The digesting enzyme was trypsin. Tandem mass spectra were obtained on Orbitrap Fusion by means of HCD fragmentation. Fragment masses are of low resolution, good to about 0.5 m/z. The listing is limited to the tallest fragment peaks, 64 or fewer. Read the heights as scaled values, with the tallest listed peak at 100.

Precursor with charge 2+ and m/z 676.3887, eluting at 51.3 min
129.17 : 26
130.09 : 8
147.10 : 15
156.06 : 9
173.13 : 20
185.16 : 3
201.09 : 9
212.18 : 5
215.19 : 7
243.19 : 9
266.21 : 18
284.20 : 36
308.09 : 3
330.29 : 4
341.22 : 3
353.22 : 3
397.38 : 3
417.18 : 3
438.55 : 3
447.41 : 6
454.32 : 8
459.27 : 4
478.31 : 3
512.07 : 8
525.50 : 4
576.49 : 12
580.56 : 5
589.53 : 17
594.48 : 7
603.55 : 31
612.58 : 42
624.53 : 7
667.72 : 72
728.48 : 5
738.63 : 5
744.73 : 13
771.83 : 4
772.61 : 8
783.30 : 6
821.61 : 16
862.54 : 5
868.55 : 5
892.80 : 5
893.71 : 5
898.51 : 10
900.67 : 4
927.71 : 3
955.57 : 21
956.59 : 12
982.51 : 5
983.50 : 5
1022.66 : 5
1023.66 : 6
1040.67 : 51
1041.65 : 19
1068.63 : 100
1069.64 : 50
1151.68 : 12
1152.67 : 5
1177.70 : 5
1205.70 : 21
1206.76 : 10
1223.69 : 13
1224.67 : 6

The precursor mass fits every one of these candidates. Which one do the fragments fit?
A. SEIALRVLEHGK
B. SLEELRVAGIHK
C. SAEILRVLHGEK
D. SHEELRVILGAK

SLEELRVAGIHK, listed as B. Per candidate, the matched b and y ions number 7 for A, 22 for B, 4 for C and 3 for D.

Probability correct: 99%
Ion assignments: 129.17: y1-H2O; 147.10: y1; 173.13: a2; 201.09: b2; 266.21: y2-H2O; 284.20: y2; 330.29: b3; 397.38: y3; 447.41: y8++; 454.32: y4; 459.27: b4; 512.07: y9++; 576.49: y10++; 603.55: b11++; 667.72: precursor-H2O++; 728.48: b6; 893.71: y8; 898.51: b8; 955.57: b9; 956.59: b9 iso1; 1022.66: y9; 1040.67: a10; 1068.63: b10; 1069.64: b10 iso1; 1151.68: y10; 1152.67: y10 iso1; 1177.70: a11; 1205.70: b11; 1206.76: b11 iso1